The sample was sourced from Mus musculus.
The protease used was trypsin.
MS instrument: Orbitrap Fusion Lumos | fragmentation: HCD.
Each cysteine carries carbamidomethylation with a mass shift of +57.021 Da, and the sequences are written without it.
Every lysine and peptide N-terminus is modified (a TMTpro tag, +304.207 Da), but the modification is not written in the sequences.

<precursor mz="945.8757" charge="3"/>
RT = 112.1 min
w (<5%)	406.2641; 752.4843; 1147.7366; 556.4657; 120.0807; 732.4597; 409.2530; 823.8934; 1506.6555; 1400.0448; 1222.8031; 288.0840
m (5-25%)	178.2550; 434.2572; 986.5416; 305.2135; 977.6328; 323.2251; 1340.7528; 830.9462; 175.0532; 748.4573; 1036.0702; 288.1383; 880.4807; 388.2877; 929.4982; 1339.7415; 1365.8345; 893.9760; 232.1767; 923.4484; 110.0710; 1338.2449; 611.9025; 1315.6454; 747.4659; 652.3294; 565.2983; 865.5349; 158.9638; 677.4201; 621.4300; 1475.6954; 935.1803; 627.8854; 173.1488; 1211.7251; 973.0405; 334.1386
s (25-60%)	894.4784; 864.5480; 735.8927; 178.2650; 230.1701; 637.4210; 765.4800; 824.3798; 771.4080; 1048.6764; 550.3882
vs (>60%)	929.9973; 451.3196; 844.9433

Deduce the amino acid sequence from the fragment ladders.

For the precursor at m/z 945.8757 in charge state 3+, the neutral mass is 2834.605 Da.

The y ladder begins at 19.018 (water plus a proton) and is read from the C-terminus:
y1 451.3196: +432.3018 = K(+304.21)
y2 550.3882: +99.0686 = V
y3 637.4210: +87.0328 = S
y4 765.4800: +128.0590 = Q
y5 864.5480: +99.0680 = V
y6 977.6328: +113.0848 = L/I
y7 1048.6764: +71.0436 = A
y8 1147.7366: +99.0602 = V
y10 1365.8345: +218.0979 = a mass that would fit A + F
Last y -> MH+ (whole peptide): 1469.78 = a gap that this step does not resolve

Reading from the N-terminal end, the b series starts at a proton (1.007):
b1 434.2572: +433.2499 = E with the terminal +304.21
b2 565.2983: +131.0411 = M
b3 652.3294: +87.0311 = S
b5 824.3798: +172.0504 = a mass that would fit D + G
b6 923.4484: +99.0686 = V

From b 923.4484, y 1365.8345 and the neutral mass: 547.34 = a mass that would fit D + K(+304.21)

So far the sequence reads EMS[172.0504]V[547.34][218.0979]VALVQSVK, with masses in place of the unread parts. Leu and Ile weigh the same, so both are written L.

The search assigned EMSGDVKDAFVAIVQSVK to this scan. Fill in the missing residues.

172.0504 Da is GD, whose residues add up to 172.048.
547.34 Da is K(tmtpro)D, whose residues add up to 547.329.
218.0979 Da is AF, whose residues add up to 218.106.
Total: 2834.603 Da calculated, 2834.605 Da from the precursor.

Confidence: 0.99
Fragment assignments:
mz,ion
451.3196,y1
550.3882,y2
637.4210,y3
765.4800,y4
864.5480,y5
977.6328,y6
1048.6764,y7
1147.7366,y8
1365.8345,y10
434.2572,b1
565.2983,b2
652.3294,b3
824.3798,b5
923.4484,b6
735.8927,b8++
771.4080,b9++
844.9433,b10++
894.4784,b11++
929.9973,b12++
986.5416,b13++
1036.0702,b14++
747.4659,y4-H2O
748.4573,y4-NH3
406.2641,a1
334.1386,int DAF
120.0807,F immonium
305.2135,whole tag